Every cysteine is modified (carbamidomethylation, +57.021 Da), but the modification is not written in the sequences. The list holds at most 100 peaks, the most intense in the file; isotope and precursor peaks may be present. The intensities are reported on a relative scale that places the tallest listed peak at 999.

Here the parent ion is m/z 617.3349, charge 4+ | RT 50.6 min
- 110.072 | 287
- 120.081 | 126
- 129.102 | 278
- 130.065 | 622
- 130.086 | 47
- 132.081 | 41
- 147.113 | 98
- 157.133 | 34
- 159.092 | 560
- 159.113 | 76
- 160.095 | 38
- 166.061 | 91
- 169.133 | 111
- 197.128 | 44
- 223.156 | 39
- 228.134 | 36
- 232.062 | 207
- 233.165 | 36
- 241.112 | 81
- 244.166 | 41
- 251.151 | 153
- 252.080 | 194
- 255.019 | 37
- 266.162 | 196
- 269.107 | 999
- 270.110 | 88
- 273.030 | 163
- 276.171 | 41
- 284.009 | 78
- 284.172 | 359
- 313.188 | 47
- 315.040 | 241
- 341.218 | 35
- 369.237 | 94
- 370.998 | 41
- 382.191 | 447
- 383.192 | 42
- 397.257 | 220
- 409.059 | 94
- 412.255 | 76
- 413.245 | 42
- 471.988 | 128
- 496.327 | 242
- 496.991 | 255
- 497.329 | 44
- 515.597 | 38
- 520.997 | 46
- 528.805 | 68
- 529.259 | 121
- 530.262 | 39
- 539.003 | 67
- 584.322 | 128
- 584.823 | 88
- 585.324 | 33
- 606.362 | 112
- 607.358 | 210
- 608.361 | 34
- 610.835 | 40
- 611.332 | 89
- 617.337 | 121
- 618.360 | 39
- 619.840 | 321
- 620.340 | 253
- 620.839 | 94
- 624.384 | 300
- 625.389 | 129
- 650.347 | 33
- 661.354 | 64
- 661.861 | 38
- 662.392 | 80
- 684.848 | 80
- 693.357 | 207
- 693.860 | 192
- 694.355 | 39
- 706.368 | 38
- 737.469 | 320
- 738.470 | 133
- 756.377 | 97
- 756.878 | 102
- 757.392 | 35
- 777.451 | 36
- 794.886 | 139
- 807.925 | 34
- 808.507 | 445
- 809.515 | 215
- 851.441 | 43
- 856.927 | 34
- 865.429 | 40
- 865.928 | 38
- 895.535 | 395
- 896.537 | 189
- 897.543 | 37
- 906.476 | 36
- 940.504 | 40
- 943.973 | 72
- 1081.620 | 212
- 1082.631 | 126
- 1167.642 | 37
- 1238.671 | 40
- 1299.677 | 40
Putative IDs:
1) MHIFKPVSVQAM[Oxidation]WSALQVLHK [99%]
Modified residues: oxidation on M12 | Monoisotopic mass: 2465.3076 Da | Share of listed intensity explained: 73% | Protein: Protein phosphatase Slingshot homolog 1 (SSH1, Q8WYL5) | Location: 167-187 | Organism: Homo sapiens | Precursor neutral mass: 2465.310 Da
Fragment annotation:
mz,ion
110.07,Imm-H
120.08,Imm-F
129.10,y1-H2O
130.09,y1-NH3
147.11,y1
159.09,Imm-W
160.10,Imm-W M+1
169.13,PV-CO internal
197.13,PV internal
223.16,HI-CO internal
228.13,VQ internal
241.11,a2
251.15,HI internal
266.16,y2-H2O
269.11,b2
270.11,b2 M+1
276.17,FK internal
284.17,y2
313.19,ALQ internal
341.22,LQV internal
369.24,y6^2
382.19,b3
383.19,b3 M+1
397.26,y3
412.26,KPVS internal
496.33,y4
497.33,y4 M+1
529.26,b4
530.26,b4 M+1
584.32,b10^2
584.82,b10^2 M+1
585.32,b10^2 M+2
607.36,y5-NH3
608.36,y5-NH3 M+1
610.84,b11-H2O^2
611.33,b11-NH3^2
617.34,precursor^4
619.84,b11^2
620.34,b11^2 M+1
620.84,b11^2 M+2
624.38,y5
625.39,y5 M+1
650.35,y11^2
684.85,b12-NH3^2
693.36,b12^2
693.86,b12^2 M+1
694.36,b12^2 M+2
737.47,y6
738.47,y6 M+1
808.51,y7
809.52,y7 M+1
856.93,b15-NH3^2
865.43,b15^2
865.93,b15^2 M+1
895.54,y8
896.54,y8 M+1
897.54,y8 M+2
940.50,b8
1081.62,y9
1082.63,y9 M+1
1167.64,b10
1238.67,b11
1299.68,y11

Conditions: The sample was taken from Homo sapiens. Protein digestion was performed with trypsin. Fragmentation: HCD.